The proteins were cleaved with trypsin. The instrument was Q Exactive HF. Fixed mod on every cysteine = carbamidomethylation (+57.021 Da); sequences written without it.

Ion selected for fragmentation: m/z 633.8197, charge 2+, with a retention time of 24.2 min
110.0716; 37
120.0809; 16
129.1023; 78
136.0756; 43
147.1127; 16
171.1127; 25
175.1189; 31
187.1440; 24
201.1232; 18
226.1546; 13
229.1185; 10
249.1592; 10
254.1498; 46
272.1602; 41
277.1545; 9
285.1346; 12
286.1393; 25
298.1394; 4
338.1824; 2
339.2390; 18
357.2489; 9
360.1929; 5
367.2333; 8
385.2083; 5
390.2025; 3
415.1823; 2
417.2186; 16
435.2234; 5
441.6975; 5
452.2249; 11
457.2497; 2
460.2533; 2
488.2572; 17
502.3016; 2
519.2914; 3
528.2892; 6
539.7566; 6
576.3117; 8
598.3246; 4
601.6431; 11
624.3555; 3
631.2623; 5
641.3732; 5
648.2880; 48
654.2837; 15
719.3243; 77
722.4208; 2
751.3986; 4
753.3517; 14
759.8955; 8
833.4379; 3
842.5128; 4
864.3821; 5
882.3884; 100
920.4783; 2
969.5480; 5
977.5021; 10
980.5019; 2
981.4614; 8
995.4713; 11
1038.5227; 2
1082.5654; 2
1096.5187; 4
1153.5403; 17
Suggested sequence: LGTIYACAGANR [50%] or IGTIYACAGANR [50%]
Measured neutral mass: 1265.625 Da
Annotated peaks for the leading candidate:
136.0756 → imm(Y)
171.1127 → b2
175.1189 → y1
249.1592 → internal IY-CO
254.1498 → b3-H2O
272.1602 → b3
277.1545 → internal IY
367.2333 → b4-H2O
417.2186 → y4
435.2234 → internal GTIY
441.6975 → y8^2
488.2572 → y5
539.7566 → y10-H2O^2
631.2623 → y6-NH3
648.2880 → y6
719.3243 → y7
882.3884 → y8
995.4713 → y9
1096.5187 → y10
1153.5403 → y11